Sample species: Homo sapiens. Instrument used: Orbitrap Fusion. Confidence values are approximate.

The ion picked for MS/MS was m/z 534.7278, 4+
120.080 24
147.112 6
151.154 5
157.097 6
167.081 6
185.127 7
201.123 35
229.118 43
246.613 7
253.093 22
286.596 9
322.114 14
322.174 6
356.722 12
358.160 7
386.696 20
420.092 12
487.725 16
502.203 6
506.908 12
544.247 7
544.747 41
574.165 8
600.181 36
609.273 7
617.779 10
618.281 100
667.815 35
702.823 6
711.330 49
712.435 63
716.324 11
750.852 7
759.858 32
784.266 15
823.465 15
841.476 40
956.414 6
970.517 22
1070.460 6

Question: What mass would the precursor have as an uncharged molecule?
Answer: It is 2134.882 Da, since (m/z − 1.00728) × 4 gives that value.

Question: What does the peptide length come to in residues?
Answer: Its length is 17 residues.

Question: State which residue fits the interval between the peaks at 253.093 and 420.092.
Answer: The gap amounts to 166.999; the matching residue is serine (S) with phosphorylation at residue mass 166.998.

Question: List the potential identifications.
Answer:
- DHS(ph)PTPSVFNSDEER(+10)YR(+10) - 99%

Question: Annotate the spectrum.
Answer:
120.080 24 Imm-F
147.112 6 ?
151.154 5 ?
157.097 6 ?
167.081 6 ?
185.127 7 y1
201.123 35 ?
229.118 43 ?
246.613 7 ?
253.093 22 b2
286.596 9 ?
322.114 14 b3-H3PO4
322.174 6 y4^2
356.722 12 ?
358.160 7 ?
386.696 20 y5^2
420.092 12 b3
487.725 16 y7^2
502.203 6 ?
506.908 12 y12^3
544.247 7 ?
544.747 41 y8^2
574.165 8 ?
600.181 36 b5-H2O
609.273 7 y9-H2O^2
617.779 10 ?
618.281 100 y9^2
667.815 35 y10^2
702.823 6 y11-NH3^2
711.330 49 y11^2
712.435 63 ?
716.324 11 ?
750.852 7 y12-H2O^2
759.858 32 y12^2
784.266 15 b7-H2O
823.465 15 ?
841.476 40 ?
956.414 6 ?
970.517 22 ?
1070.460 6 ?

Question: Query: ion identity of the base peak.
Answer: m/z: 618.281 | Ion: y9^2 | Description: the last 9 residues (FNSDEERYR), charge 2+

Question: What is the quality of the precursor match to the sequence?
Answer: From the calculated m/z, 534.7288, an error of -1.8 ppm follows.

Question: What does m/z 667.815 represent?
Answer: It is y10^2 at m/z 667.815: the last 10 residues (VFNSDEERYR), charge 2+.

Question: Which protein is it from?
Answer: Pre-mRNA 3'-end-processing factor FIP1 (FIP1L1, Q6UN15), residues 490 to 506.